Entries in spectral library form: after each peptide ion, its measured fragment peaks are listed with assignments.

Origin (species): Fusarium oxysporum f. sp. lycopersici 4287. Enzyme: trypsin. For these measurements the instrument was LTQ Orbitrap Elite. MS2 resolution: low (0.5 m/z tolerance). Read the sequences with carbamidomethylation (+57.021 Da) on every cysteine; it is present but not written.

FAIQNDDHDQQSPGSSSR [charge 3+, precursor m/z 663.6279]
120.24 54 imm(F)
136.06 10
157.10 16 y1-H2O
175.14 16 y1 or y3^2
191.25 41 a2
219.11 52 b2
225.05 16
242.30 15
253.15 10
295.77 17 y6^2
308.22 9
370.96 13
436.26 13 y4
437.68 13
453.62 10
455.70 19
458.11 10
493.32 24 y5
531.72 25
549.83 24
551.70 32
573.86 12
590.45 100 y6
591.28 20 y6+i
593.50 12 y11^2
597.25 10
651.52 13
677.41 33 y7
756.92 21
765.31 16 y14^2
805.49 19 y8
812.06 22 b15-H2O^2
813.02 16
820.83 39 b15^2
821.68 12
829.69 17 y15^2
837.44 11
922.29 14
933.54 15 y9
934.56 10 y9+i
Assignment confidence: 99%

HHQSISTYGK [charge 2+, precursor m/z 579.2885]
129.11 56 y1-H2O
130.12 15
136.06 49 imm(Y)
147.14 27 y1
149.11 29
186.10 22 y2-H2O
202.10 19
204.16 86 y2
221.08 15
247.13 20 a2
249.06 15
258.11 62
266.16 22
267.15 14
275.14 100 b2
302.44 11
353.36 11
354.97 19
357.09 18
367.22 35 y3
385.20 42 b3-H2O
387.20 16
403.28 13 b3
468.34 14 y4
472.09 14
475.00 21
490.25 13 b4
510.78 46 y9^2
555.38 29 y5
561.15 11
562.02 17
570.37 17 prec-H2O^2
585.31 15 b5-H2O
603.45 25 b5
654.33 13
755.45 52 y7
756.34 19 y7+i
866.58 24
883.59 20 y8
1020.46 25 y9
Assignment confidence: 99%

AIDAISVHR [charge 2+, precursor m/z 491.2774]
129.10 4
143.16 6
157.11 100 a2 or y1-H2O
158.04 4
159.02 4
169.16 4
175.17 29 y1
185.11 22 b2
187.04 4
229.13 8
249.30 4
252.11 8
285.00 3
295.17 9 y2-NH3
300.21 26 b3
301.13 5
312.16 9 y2
343.01 10
360.92 10
371.20 13 b4
378.86 12
379.86 11
397.00 8
397.89 4
411.28 12 y3
454.88 8
468.15 5
472.85 7
473.83 8
481.21 4 y4-NH3
498.33 58 y4
499.30 12 y4+i
594.62 4
611.49 30 y5
612.41 7 y5+i
682.54 32 y6
683.50 5 y6+i
780.49 6 y7-NH3
797.57 83 y7
798.52 19 y7+i
Assignment confidence: 99%

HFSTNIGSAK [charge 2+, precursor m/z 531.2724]
129.15 28 y1-H2O
130.08 25
138.09 10
147.10 36 y1
200.15 9 y2-H2O
212.25 17
218.20 21 y2
240.13 9
257.17 100 a2
258.10 11
285.18 100 b2
286.11 8
303.19 9
305.19 24 y3
324.18 10
344.17 8 a3
362.21 48 y4
363.24 6 y4+i
372.20 11 b3
416.27 6
450.20 7
455.25 8 b4-H2O
475.32 19 y5
513.65 6
522.44 12 prec-H2O^2
569.31 8 b5-H2O
587.31 26 b5
588.18 7 b5+i
589.36 11 y6
672.34 9 a6 or y7-H2O
690.46 12 y7
700.46 8 b6
757.39 9 b7
759.52 8 y8-H2O
777.51 69 y8
778.46 20 y8+i
826.48 10 b8-H2O
906.58 7 y9-H2O
924.62 51 y9
925.65 15 y9+i
Assignment confidence: 99%